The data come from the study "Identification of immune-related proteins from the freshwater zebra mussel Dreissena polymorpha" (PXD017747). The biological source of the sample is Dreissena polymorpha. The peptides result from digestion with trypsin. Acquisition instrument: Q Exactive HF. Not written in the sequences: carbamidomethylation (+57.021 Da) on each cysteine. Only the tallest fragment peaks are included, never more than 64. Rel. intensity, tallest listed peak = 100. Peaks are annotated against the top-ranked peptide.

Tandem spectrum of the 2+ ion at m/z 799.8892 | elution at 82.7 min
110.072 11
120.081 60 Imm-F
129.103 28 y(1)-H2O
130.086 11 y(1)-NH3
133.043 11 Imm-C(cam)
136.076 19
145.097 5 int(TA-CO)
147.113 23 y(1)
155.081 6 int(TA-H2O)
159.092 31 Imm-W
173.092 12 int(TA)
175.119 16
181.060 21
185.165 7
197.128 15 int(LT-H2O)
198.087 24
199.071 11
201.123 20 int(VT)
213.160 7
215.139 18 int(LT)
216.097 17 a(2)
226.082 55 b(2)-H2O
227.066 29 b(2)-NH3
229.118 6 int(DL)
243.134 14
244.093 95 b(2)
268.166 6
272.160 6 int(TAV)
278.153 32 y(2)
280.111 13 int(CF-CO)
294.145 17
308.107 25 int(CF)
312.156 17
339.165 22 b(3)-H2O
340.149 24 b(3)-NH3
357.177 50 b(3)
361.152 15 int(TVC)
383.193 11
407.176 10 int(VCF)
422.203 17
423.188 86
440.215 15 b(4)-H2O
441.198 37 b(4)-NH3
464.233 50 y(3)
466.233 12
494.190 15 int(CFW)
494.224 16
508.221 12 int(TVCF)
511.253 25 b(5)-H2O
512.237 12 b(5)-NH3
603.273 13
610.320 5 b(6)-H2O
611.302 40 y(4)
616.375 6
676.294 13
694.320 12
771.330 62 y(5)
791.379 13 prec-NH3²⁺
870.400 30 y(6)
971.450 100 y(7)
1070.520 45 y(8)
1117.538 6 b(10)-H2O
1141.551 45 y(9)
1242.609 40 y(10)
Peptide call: QDLTAVTVCFWMK (99%)
Calculated monoisotopic mass: 1597.7633 Da
Mass error: +0.4 ppm
Matched intensity: 77%
Backbone bonds with an ion: 11 of 12
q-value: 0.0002
Measured neutral mass: 1597.764 Da
Order taken from the database: Q1-D2